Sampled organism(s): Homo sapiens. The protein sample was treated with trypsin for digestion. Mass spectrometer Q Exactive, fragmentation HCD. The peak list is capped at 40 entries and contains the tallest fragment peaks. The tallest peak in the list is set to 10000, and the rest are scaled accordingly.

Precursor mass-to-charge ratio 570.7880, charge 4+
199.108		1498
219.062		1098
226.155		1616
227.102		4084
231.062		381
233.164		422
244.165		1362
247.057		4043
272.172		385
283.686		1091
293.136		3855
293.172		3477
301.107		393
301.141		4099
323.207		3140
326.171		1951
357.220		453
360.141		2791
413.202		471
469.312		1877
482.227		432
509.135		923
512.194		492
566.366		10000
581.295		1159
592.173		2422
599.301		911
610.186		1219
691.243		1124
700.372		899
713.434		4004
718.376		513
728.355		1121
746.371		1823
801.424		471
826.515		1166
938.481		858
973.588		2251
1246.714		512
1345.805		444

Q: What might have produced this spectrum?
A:
1. PC[+45.9877]IC[+45.9877]TVPEVSSVFIFPPKPK | high, 99%

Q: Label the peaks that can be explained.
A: 199.11 [internal PE-CO], 219.06 [a2], 226.16 [y2-H2O], 227.10 [internal PE], 244.17 [y2], 247.06 [b2], 283.69 [y5++], 323.21 [internal PPK], 326.17 [internal VPE], 357.22 [y6++], 360.14 [b3], 413.20 [internal PEVS], 469.31 [y4], 509.14 [b4], 566.37 [y5], 592.17 [b5-H2O], 599.30 [internal PEVSSV], 610.19 [b5], 691.24 [b6-H2O], 713.43 [y6], 728.36 [y19+++], 826.52 [y7], 973.59 [y8], 1246.71 [y11]

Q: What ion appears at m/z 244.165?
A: The ion at m/z 244.165 is y2, corresponding to the last 2 residues (PK), charge 1+.

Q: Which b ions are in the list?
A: b2, b3, b4 and b5.

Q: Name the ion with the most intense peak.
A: The ion y5 accounts for m/z 566.366: the last 5 residues (PPKPK), charge 1+.